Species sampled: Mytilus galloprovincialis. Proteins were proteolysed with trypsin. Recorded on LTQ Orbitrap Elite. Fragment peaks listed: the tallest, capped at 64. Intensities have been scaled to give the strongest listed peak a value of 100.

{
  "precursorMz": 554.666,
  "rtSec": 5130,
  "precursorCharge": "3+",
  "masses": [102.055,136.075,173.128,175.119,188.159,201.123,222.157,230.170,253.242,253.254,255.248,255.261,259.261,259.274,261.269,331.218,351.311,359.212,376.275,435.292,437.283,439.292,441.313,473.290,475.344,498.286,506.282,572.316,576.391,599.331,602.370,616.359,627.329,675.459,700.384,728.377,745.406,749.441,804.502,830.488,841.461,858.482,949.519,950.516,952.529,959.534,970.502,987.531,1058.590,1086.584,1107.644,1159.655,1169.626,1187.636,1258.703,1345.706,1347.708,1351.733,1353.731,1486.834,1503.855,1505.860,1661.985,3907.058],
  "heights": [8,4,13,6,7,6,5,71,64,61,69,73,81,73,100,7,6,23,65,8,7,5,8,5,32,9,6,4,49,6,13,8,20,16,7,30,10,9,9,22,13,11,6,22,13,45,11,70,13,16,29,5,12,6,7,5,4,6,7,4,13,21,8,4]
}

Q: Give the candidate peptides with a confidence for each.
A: [TMT6plex]-ERETLEVTVK[TMT6plex] [0.99]

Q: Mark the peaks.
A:
- imm. E, 102.055
- whole tag, 230.170
- a1+, 331.218
- b1+, 359.212
- y1+, 376.275
- y2+, 475.344
- b2-NH3+, 498.286
- y3+, 576.391
- a3+, 616.359
- b3-NH3+, 627.329
- y4+, 675.459
- b4-NH3+, 728.377
- b4+, 745.406
- y5+, 804.502
- a5+, 830.488
- b5-NH3+, 841.461
- b5+, 858.482
- a6+, 959.534
- b6-NH3+, 970.502
- b6+, 987.531
- a8+, 1159.655
- b8-H2O+, 1169.626
- b8+, 1187.636
- precursor+, 1661.985

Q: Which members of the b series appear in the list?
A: b1, b4, b5, b6 and b8.

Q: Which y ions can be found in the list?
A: y1, y2, y3, y4 and y5.

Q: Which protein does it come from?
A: Glucosidase 2 subunit beta (MGAL_10B008376, A0A8B6BHJ8), residues 174 to 183.